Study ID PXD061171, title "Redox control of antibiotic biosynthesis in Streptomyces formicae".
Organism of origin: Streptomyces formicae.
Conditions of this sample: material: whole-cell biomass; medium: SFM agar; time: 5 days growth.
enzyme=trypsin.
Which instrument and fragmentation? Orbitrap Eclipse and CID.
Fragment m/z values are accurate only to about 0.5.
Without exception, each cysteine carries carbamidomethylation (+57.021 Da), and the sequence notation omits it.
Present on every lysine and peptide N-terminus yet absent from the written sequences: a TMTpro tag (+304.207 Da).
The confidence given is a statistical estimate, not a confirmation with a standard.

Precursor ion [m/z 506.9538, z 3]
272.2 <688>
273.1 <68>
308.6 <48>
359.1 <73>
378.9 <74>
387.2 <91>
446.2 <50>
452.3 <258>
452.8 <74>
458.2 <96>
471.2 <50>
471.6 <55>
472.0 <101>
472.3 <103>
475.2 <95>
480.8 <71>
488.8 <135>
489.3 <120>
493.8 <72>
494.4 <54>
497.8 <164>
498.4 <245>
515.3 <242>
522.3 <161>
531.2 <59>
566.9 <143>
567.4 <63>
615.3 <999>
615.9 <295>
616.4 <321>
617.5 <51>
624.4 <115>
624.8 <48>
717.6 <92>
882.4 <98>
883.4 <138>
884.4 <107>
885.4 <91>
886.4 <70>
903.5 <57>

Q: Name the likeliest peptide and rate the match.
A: VVITGETGADPR 0.99

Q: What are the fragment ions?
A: 272.2: y(2); 387.2: y(3); 458.2: y(4); 515.3: y(5); 717.6: b(4); 531.2: b(8)²⁺; 566.9: b(9)²⁺; 624.4: b(10)²⁺; 493.8: b(7)-H2O²⁺; 522.3: b(8)-H2O²⁺; 615.3: b(10)-H2O²⁺; 452.3: y(9)²⁺ or b(6)²⁺

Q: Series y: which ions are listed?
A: y2, y3, y4 and y5.

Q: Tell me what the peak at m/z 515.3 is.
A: m/z 515.3 is identified as y(5), representing the last 5 residues (GADPR), charge 1+.